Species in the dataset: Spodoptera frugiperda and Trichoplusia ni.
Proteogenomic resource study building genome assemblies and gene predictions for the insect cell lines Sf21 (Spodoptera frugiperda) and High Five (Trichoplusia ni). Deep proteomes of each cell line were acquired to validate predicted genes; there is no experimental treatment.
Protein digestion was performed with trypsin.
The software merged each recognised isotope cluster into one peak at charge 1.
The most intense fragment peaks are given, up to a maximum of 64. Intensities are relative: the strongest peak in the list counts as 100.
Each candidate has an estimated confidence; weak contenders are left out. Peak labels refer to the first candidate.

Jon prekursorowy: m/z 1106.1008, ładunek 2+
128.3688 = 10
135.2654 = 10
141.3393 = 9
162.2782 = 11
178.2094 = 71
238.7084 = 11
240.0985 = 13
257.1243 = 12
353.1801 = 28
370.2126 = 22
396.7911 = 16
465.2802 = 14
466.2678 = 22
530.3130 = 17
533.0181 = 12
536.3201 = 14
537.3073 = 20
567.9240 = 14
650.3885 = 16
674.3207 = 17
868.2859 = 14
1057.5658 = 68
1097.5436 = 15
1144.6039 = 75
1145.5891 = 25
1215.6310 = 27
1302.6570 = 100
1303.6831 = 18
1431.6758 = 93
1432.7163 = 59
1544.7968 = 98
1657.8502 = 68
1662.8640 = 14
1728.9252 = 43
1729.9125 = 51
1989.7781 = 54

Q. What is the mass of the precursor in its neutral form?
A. Subtract 1.00728 from the m/z and multiply the result by 2: 2210.187 Da.

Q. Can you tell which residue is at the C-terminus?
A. It is arginine (R).

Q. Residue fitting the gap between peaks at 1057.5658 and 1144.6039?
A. They sit 87.0381 apart, and that matches serine (S) (residue mass 87.0320).

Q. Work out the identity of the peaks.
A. b2-NH3 at 240.0985 | b2 at 257.1243 | b3-NH3 at 353.1801 | b3 at 370.2126 | b4-H2O at 465.2802 | b4-NH3 at 466.2678 | y5 at 530.3130 | b5-H2O at 536.3201 | b5-NH3 at 537.3073 | b6-NH3 at 650.3885 | y10 at 1057.5658 | y11 at 1144.6039 | y12 at 1215.6310 | y13 at 1302.6570 | y15 at 1544.7968 | y16 at 1657.8502 | y17 at 1728.9252

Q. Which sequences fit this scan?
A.
#1 QQLIALLESASPSTLEALGNR - 0.99

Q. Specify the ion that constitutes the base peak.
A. The ion y13 gives the peak at m/z 1302.6570; it corresponds to the last 13 residues (SASPSTLEALGNR), charge 1+.

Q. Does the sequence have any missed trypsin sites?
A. No missed cleavages.